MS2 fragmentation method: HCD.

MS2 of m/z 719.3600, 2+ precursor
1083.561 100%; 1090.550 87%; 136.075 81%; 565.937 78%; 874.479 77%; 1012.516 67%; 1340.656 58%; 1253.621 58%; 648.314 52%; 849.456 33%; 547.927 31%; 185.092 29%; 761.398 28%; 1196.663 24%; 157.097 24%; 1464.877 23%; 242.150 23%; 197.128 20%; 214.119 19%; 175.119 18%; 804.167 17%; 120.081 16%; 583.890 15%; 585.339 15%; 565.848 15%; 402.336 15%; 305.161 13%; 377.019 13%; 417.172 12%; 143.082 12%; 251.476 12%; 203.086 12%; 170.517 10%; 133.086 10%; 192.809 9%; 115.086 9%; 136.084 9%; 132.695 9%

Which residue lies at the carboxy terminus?
R, that is, arginine.

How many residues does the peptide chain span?
It has 11 residues.

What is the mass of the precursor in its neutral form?
It comes to 1436.705 Da, via (m/z − 1.00728) × 2.

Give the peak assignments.
y1 = 175.119, y4 = 648.314, y5 = 761.398, y6 = 874.479, y8 = 1090.550, y9 = 1253.621, y10 = 1340.656, b2 = 185.092, y2-NH3 = 305.161, b4-H2O = 417.172, a2 = 157.097, imm. F = 120.081, imm. Y = 136.075

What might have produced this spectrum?
* PSYSELIYYFR, very high, 99%

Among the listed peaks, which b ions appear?
b2.